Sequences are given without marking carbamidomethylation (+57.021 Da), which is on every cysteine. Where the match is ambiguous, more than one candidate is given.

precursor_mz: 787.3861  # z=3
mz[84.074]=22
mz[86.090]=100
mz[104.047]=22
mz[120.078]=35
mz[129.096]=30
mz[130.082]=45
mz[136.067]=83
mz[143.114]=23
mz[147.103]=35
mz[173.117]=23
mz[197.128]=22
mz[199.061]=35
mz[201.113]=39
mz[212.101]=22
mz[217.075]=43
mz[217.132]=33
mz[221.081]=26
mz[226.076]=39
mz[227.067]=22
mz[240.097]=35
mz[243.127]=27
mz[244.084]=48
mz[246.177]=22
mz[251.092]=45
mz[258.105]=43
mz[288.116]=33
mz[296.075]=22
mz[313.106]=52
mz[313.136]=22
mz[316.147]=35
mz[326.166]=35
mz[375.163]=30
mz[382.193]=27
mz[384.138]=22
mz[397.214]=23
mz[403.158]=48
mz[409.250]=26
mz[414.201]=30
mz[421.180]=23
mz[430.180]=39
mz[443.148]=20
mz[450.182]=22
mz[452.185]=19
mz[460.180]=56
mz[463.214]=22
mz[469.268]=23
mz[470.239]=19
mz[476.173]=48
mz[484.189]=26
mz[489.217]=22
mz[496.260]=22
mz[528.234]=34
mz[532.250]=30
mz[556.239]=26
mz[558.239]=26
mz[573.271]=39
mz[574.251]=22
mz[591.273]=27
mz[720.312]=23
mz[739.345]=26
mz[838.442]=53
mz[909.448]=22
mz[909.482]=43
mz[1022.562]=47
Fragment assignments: 240.10 is b(2)-H2O, 246.18 is y(2), 258.11 is b(2), 403.16 is b(3)-H2O, 409.25 is y(3), 414.20 is int AVNE, 421.18 is b(3), 460.18 is b(4)-H2O, 573.27 is b(5)-H2O, 574.25 is b(5)-NH3, 591.27 is b(5), 720.31 is b(6), 838.44 is y(7), 909.48 is y(8), 1022.56 is y(9)
Rank 1: EQYGLESIDTAMIAVNESYVK
Estimated probability: 90%
PTMs: none
Elemental formula: C103H162N24O37S
Theoretical neutral mass: 2359.1253 Da
Species: Bacillus subtilis
Neutral mass: 2359.136 Da
Residues the ladder does not order: E1-Q2, G4-L5, S7-M12, V15-S18, V20-K21

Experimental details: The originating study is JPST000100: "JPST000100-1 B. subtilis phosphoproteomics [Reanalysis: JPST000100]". Sample organism: Bacillus subtilis. Recorded for this sample: extract: phosphopeptide enrichment. Proteolytic enzyme: trypsin. MS used: TripleTOF 5600.